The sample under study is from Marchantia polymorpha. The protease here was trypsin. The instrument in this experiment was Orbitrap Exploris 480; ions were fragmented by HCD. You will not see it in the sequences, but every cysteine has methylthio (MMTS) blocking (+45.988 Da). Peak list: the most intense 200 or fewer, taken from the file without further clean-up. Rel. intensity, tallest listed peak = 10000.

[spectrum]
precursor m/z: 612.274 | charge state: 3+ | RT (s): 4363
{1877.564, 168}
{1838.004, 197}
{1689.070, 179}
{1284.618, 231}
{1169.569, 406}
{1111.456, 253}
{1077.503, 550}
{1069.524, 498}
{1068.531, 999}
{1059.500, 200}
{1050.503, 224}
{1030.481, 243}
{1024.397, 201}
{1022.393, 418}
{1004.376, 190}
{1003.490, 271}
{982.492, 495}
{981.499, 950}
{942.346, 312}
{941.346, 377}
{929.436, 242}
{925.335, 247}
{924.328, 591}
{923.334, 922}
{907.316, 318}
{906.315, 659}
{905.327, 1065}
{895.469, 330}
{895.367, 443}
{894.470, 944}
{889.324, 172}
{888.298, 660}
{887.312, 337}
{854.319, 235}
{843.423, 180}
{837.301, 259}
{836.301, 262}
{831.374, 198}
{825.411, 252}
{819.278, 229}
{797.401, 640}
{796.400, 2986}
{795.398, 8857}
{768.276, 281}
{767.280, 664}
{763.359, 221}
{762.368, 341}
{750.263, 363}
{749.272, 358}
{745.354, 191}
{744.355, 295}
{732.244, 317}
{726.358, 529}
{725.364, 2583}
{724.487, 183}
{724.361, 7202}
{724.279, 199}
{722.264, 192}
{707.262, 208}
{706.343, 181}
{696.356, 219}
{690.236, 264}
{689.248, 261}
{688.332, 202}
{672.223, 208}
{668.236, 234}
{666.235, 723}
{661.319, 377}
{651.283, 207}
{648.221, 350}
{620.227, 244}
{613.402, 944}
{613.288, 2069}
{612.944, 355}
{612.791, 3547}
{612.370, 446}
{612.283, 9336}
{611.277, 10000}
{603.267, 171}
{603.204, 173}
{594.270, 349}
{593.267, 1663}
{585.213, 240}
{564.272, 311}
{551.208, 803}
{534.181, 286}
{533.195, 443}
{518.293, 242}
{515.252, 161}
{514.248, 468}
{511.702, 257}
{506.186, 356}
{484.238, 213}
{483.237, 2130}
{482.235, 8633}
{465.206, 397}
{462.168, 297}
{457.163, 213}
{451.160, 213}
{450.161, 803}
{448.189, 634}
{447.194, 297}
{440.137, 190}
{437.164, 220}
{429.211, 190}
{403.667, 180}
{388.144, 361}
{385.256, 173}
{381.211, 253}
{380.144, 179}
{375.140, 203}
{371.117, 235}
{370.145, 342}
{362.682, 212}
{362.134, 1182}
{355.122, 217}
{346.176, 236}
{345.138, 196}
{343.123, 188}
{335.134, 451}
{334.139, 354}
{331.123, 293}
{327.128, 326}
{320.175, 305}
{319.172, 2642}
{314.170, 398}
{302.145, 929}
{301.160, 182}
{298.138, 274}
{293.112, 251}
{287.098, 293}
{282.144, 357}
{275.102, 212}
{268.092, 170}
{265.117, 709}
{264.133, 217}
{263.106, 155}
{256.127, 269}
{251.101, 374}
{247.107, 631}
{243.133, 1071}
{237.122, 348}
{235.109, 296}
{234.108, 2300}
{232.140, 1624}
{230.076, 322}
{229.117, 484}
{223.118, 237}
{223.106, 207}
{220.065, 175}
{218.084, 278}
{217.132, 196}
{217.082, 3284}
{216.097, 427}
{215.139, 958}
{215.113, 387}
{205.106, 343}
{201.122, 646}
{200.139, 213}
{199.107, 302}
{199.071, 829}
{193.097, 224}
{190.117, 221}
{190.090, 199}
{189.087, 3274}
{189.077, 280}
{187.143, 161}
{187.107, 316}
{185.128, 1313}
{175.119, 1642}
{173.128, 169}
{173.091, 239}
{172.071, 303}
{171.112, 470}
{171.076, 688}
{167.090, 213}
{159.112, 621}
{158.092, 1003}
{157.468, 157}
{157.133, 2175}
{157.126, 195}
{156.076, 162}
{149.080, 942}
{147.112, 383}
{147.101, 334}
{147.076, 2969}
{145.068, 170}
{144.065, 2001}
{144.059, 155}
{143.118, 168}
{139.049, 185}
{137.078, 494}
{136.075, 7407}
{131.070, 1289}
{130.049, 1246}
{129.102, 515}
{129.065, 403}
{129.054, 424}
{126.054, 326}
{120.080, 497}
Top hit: DTYGNDTSSVALEYSGR
Probability: 99%
Modified residues: none
Monoisotopic mass: 1833.8017 Da
Matched intensity: 55%
Bonds covered: 14 of 16
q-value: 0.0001
Stretches of unproven order: D1-T2, L12-E13
Peak labels: 136.075 imm Y, 137.078 imm Y+i, 143.118 internal VA-CO, 157.133 internal AL-CO, 158.092 y1-NH3, 159.112 internal SV-CO, 171.112 internal VA, 172.071 internal GN, 175.119 y1, 185.128 internal AL, 187.107 internal SV, 189.087 a2, 190.090 a2+i, 199.071 b2-H2O, 215.113 y2-NH3, 215.139 internal LE-CO, 217.082 b2, 218.084 b2+i, 223.106 internal YS-CO, 230.076 internal ND, 232.140 y2, 237.122 internal TY-CO, 243.133 internal LE, 247.107 internal TY-H2O, 251.101 internal YS, 265.117 internal TY, 275.102 internal EY-H2O, 287.098 internal GND, 293.112 internal EY, 301.160 y3-H2O, 302.145 y3-NH3, 314.170 internal ALE, 319.172 y3, 320.175 y3+i, 331.123 internal NDT, 335.134 internal YGN, 362.134 b3-H2O, 362.682 y6(2+), 380.144 b3, 388.144 internal GNDT, 437.164 b4, 450.161 internal YGND, 451.160 internal YGND+i, 465.206 y4-NH3, 482.235 y4, 483.237 y4+i, 484.238 y4+2i, 533.195 b5-H2O, 534.181 b5-NH3, 551.208 b5, 593.267 y5-H2O, 594.270 y5-H2O+i, 648.221 b6-H2O, 666.235 b6, 724.361 y6, 725.364 y6+i, 749.272 b7-H2O, 750.263 b7-NH3, 767.280 b7, 768.276 b7+i, 795.398 y7, 796.400 y7+i, 797.401 y7+2i, 836.301 b8-H2O, 837.301 b8-H2O+i, 854.319 b8, 894.470 y8, 895.469 y8+i, 923.334 b9-H2O, 941.346 b9, 942.346 b9+i, 981.499 y9, 1068.531 y10, 1111.456 b11, 1169.569 y11